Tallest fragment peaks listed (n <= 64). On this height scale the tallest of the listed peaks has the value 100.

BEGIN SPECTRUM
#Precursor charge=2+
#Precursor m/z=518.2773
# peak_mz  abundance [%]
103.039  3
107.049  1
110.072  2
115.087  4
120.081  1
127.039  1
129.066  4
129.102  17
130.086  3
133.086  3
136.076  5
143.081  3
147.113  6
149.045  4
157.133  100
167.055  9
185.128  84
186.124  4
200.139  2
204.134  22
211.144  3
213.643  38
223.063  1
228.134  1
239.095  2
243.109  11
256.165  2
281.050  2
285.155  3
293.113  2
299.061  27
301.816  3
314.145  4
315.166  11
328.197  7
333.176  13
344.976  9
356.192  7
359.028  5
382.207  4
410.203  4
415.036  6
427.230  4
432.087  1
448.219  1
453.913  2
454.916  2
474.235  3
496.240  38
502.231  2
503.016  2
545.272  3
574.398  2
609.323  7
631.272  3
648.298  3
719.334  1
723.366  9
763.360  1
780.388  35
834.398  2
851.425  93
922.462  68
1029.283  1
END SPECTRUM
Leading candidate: IAAGNIYEGK, confident, 99%
Modified residues: none
Theoretical neutral mass: 1034.5397 Da
Matched intensity: 78%
Bond coverage: 9 of 9
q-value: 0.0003
Protein's organism: Synechocystis sp.
Precursor neutral mass: 1034.540 Da
Peak annotations:
m/z 147.11: y1
m/z 204.13: y2
m/z 333.18: y3
m/z 496.24: y4
m/z 609.32: y5
m/z 723.37: y6
m/z 780.39: y7
m/z 851.43: y8
m/z 922.46: y9
m/z 185.13: b2
m/z 256.17: b3
m/z 427.23: b5
m/z 129.10: y1-H2O
m/z 130.09: y1-NH3
m/z 186.12: y2-H2O
m/z 315.17: y3-H2O
m/z 763.36: y7-NH3
m/z 834.40: y8-NH3
m/z 410.20: b5-NH3
m/z 157.13: a2
m/z 115.09: internal-AA-CO
m/z 129.07: internal-AG
m/z 143.08: internal-AA
m/z 200.14: internal-NI-CO
m/z 228.13: internal-NI
m/z 243.11: internal-AGN
m/z 285.16: internal-GNI
m/z 293.11: internal-YE
m/z 314.15: internal-AAGN
m/z 356.19: internal-AGNI
m/z 448.22: internal-GNIY
m/z 136.08: imm(Y)

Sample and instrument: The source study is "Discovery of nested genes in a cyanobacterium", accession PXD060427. The origin of the sample is Synechocystis sp. PCC 6803. Experimental condition: strain: PCC 6803 wild type; material: cells; genotype: wild type carrying rhamnose-inducible FLAG-tagged protein plasmid; medium: CD medium, high-density cultivation; time: 24 h after rhamnose induction; extract: anti-FLAG co-immunoprecipitation eluate. The digestion used trypsin. The instrument in this experiment was Q Exactive HF. Fragment m/z values are singly charged equivalents where a charge could be assigned, and as recorded otherwise.